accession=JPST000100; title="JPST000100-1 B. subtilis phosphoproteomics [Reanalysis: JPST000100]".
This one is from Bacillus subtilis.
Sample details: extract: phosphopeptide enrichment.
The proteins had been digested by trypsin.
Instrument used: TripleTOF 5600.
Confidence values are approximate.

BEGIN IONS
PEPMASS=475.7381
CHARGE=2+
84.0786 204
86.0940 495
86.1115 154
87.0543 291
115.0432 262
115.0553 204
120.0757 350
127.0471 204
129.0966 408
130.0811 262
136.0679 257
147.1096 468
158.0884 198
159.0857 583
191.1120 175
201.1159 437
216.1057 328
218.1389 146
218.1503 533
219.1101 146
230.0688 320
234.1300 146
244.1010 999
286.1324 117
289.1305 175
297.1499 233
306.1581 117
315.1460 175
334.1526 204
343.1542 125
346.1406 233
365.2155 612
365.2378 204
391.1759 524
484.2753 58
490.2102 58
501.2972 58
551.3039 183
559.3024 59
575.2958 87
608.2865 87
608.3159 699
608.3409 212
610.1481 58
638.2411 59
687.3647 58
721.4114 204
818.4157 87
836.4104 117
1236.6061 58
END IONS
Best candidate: GGDLGWFAK
Reliability: 0.99
PTMs: none
Elemental formula: C45H63N11O12
Calculated mass: 949.4658 Da
Precursor error: -4.3 ppm
Source protein: Foldase protein PrsA (prsA, P24327)
Location: 179-187
Precursor neutral mass: 949.462 Da
Residues whose order the peaks leave open: G1-D3, A8-K9
Peak assignments:
* 608.3159 = y5
* 365.2155 = y3
* 218.1503 = y2
* 391.1759 = int. GWF
* 86.0940 = L/I immonium
* 87.0543 = a2
* 721.4114 = y6
* 551.3039 = y4
* 818.4157 = y7-18